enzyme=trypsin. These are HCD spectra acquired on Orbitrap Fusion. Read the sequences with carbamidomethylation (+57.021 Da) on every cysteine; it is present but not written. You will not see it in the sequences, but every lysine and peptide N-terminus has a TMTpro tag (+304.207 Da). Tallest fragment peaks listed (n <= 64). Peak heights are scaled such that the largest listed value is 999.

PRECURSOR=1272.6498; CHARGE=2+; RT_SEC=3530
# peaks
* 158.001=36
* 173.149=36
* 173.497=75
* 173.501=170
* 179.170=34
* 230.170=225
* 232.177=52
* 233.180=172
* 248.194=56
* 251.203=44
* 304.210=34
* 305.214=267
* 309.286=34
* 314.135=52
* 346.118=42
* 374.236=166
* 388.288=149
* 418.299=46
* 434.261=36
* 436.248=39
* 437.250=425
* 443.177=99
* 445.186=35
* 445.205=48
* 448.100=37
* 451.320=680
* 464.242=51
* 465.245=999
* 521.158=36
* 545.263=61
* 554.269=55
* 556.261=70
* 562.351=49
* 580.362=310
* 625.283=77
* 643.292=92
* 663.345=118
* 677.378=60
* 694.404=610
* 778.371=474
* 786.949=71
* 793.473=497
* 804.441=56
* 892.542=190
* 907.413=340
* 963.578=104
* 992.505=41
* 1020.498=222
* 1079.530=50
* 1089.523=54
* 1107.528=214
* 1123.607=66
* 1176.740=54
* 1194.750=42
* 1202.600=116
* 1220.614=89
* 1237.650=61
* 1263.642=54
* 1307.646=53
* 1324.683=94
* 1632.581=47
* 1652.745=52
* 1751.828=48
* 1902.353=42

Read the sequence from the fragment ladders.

The precursor, m/z 1272.6498 with charge state 2+, has neutral mass 2543.285 Da.

y ions in order from the C-terminus, measured from water plus a proton (19.018):
y1 451.320: +432.302 = K(+304.21)
y2 580.362: +129.042 = E
y3 694.404: +114.042 = N
y4 793.473: +99.069 = V
y5 892.542: +99.069 = V
y6 963.578: +71.036 = A
y7 1123.607: +160.029 = C(+57.02)
y8 1237.650: +114.043 = N
y9 1324.683: +87.033 = S
MH+ - last y ion: 1219.61 = a gap of unknown composition

The b series goes from the N-terminus, and its starting value is a proton (1.007):
b1 465.245: +464.238 = C(+57.02) with the terminal +304.21
b3 663.345: +198.100 = a gap (could be P + T, in either order)
b4 778.371: +115.026 = D
b5 907.413: +129.042 = E
b6 1020.498: +113.085 = L/I
b7 1107.528: +87.030 = S
b8 1220.614: +113.086 = L/I
b9 1307.646: +87.032 = S
b 1652.745: +345.099 = a gap of unknown composition
b 1751.828: +99.083 = V

From these steps alone: C{198.100}DELSLSNCAVVNEK. Each L may be isoleucine.

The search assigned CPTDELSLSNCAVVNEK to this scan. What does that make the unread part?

198.100 = PT (calculated 198.100)
Calculated mass 2543.286 Da; observed 2543.285 Da.

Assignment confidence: very high
Marked peaks:
whole tag: 305.214
internal PTD: 314.135
internal NCA: 346.118
a1: 437.250
internal PTDE: 443.177
internal NCAV: 445.186
y1: 451.320
b1: 465.245
internal PTDEL: 556.261
y2-18: 562.351
y2: 580.362
internal PTDELS: 643.292
b3: 663.345
y3-17: 677.378
y3: 694.404
b4: 778.371
y4: 793.473
y5: 892.542
b5: 907.413
y6: 963.578
a6: 992.505
b6: 1020.498
a7: 1079.530
b7-18: 1089.523
b7: 1107.528
y7: 1123.607
b8-18: 1202.600
b8: 1220.614
y8: 1237.650
prec-18^2+: 1263.642
b9: 1307.646
y9: 1324.683
b12: 1652.745
b13: 1751.828